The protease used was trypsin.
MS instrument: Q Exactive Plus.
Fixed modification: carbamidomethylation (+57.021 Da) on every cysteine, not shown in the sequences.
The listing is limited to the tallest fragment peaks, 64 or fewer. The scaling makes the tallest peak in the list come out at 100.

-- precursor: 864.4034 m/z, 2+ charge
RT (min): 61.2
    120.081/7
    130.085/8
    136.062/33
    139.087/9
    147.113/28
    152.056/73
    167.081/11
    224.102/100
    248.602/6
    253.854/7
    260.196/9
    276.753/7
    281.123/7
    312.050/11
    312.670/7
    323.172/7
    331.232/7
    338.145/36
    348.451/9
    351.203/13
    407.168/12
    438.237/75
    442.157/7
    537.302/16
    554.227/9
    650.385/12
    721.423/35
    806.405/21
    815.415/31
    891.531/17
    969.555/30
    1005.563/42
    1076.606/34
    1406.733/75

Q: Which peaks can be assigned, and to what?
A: 147.11 y1, 351.20 y3, 438.24 y4, 537.30 y5, 650.39 y6, 721.42 y7, 891.53 y9, 1005.56 y10, 1076.61 y11, 1406.73 y15, 130.09 y1-17, 167.08 b2-98, 224.10 b3-98, 281.12 b4-98, 338.15 b5-98, 554.23 b7-98, 815.42 p-98^2+, 120.08 immonium F

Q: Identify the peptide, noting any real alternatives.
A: S[+79.9663]PGGGSEANGLALVSGFK (prob. 0.98)

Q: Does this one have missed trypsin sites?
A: Zero.

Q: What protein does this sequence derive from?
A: Tight junction protein ZO-3 (TJP3, O95049), residues 164 to 181.